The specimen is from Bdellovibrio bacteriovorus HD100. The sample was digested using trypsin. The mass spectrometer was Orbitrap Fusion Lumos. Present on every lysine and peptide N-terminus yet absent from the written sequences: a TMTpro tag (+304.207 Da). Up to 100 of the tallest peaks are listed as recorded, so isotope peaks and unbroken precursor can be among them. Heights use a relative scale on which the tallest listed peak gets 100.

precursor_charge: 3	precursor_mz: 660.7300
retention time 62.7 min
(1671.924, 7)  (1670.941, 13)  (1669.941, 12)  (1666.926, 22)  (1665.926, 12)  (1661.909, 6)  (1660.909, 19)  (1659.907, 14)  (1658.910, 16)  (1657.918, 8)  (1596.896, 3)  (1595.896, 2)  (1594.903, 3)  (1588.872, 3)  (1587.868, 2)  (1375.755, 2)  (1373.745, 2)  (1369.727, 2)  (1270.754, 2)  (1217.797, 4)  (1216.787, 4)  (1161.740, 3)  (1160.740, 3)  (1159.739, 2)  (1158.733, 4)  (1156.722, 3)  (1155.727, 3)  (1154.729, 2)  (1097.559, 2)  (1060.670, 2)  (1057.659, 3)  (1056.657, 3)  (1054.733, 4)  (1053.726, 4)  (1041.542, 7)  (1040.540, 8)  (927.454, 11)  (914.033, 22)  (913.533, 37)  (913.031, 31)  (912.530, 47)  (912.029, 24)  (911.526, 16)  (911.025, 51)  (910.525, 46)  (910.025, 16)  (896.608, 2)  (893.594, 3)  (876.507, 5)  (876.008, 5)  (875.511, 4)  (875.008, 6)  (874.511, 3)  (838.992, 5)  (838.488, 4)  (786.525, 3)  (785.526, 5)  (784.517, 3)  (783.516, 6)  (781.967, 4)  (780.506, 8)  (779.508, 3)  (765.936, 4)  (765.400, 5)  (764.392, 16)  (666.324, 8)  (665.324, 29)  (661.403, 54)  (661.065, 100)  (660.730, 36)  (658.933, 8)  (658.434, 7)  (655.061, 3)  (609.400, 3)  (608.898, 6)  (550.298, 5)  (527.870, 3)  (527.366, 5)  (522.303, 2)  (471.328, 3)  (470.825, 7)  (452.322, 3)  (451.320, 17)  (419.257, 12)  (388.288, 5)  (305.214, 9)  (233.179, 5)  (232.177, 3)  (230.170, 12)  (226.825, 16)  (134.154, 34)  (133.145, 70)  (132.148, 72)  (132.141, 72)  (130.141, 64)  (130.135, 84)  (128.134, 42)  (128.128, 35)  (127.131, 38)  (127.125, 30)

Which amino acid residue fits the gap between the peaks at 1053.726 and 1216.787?
The two peaks differ by 163.061; this matches tyrosine (Y), residue mass 163.063.

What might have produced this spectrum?
NMDVYLGKK
Estimated confidence: secure
Next best: none

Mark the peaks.
130.135 is reporter ion, 132.141 is reporter ion, 132.148 is reporter ion, 133.145 is reporter ion, 130.141 is reporter ion, 128.134 is reporter ion, 127.131 is reporter ion, 660.730 is parent³⁺, 128.128 is reporter ion, 134.154 is reporter ion, 127.125 is reporter ion, 665.324 is b3, 451.320 is y1, 764.392 is b4, 419.257 is b1, 927.454 is b5, 305.214 is cleaved tag, 658.933 is y6²⁺ isotope, 1040.540 is b6, 666.324 is b3 isotope, 1041.542 is b6 isotope, 658.434 is y6²⁺, 470.825 is y3²⁺, 608.898 is y5²⁺, 765.400 is b4 isotope, 550.298 is b2, 527.366 is y4²⁺, 1216.787 is y5, 1054.733 is y4 isotope, 1053.726 is y4, 1217.797 is y5 isotope, 471.328 is y3²⁺ isotope, 527.870 is y4²⁺ isotope, 609.400 is y5²⁺ isotope, 452.322 is y1 isotope, 655.061 is parent-NH3³⁺, 1097.559 is b7, 522.303 is a2

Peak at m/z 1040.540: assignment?
That's b6 at m/z 1040.540, in other words the first 6 residues (NMDVYL), charge 1+.

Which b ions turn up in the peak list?
b1, b2, b3, b4, b5, b6 and b7.

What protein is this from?
Small ribosomal subunit protein bS1 (rpsA, Q6MP05), residues 176 to 184.

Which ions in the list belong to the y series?
y1, y3, y4, y5 and y6.